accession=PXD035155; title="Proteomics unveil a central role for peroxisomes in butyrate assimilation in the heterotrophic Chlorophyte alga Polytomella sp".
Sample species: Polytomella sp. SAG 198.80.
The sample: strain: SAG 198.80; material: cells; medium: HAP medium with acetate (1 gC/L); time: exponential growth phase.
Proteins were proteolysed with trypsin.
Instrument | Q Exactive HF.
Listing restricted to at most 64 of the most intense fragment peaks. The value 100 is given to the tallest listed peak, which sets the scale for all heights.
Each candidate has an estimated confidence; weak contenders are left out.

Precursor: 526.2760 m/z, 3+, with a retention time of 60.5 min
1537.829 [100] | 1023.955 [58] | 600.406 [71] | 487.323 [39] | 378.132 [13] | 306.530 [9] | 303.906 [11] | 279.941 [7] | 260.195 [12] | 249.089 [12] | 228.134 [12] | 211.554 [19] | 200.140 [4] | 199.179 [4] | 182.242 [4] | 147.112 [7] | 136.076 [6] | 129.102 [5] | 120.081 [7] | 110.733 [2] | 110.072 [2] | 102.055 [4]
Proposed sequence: TM(ox)EELDEILNILK
Est. probability: 99%
Lower-ranked matches: none found
Modifications: oxidation on M2 | Molecular formula: C68H117N15O25S | Monoisotopic mass: 1575.8066 Da | Matched intensity: 40% | Protein: Nicotinate-nucleotide pyrophosphorylase [carboxylating] (PPAR00522_LOCUS2048, A0A7S0USH4) | Position in protein: 216-228 | Observed mass: 1575.806 Da
Ion assignments: 102.055 = Imm-E | 129.102 = y1-H2O | 147.112 = y1 | 249.089 = b2 | 260.195 = y2 | 378.132 = b3 | 487.323 = y4 | 600.406 = y5